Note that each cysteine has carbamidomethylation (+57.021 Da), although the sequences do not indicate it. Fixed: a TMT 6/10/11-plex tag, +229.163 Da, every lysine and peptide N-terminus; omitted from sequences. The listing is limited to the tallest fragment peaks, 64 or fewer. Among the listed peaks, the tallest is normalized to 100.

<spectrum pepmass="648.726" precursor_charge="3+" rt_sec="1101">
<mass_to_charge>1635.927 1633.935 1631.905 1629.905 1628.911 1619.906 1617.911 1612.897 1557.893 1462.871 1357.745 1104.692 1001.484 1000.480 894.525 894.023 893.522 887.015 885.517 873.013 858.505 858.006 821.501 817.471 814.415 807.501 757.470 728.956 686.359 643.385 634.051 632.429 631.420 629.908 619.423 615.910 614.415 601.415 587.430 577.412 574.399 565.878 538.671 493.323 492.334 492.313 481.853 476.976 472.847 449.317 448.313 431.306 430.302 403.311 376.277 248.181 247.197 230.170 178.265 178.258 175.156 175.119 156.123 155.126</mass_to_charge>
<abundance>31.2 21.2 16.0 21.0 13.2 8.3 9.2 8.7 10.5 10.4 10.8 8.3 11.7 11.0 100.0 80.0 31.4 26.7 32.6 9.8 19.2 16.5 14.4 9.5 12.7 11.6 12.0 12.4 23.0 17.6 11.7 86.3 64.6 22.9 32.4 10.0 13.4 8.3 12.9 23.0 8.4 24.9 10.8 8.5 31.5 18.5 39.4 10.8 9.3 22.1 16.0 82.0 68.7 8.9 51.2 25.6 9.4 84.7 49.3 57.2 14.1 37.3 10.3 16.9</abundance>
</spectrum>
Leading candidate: KKGEQPTGQQR
Assignment confidence: high, 90%
Molecular formula: C75[13C]12H149N22[15N]3O24; Monoisotopic mass: 1943.1521 Da; Cleavages seen: 8 of 10; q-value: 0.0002; Precursor neutral mass: 1943.156 Da; Order not fixed by the main ion series: G3-E4, P6-T7
Fragment matches:
mz,ion
175.119,y1
230.170,tag ion
472.847,b2(2+)
565.878,b4(2+)
587.430,b1
629.908,b5(2+)
686.359,y6
728.956,b7(2+)
757.470,b8(2+)
814.415,y7
821.501,b9(2+)
1000.480,y9
1001.484,y9 iso1
1357.745,y10

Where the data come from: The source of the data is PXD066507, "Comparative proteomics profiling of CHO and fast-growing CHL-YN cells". Taxon: Cricetulus griseus. Recorded for this sample: tmt channels: CHO-K1-IgG cells, CHL-YN-IgG cells, lung tissue (triplicates); fraction: 24. Digestion protease: trypsin. Instrument: Orbitrap Fusion Lumos; fragmentation: HCD.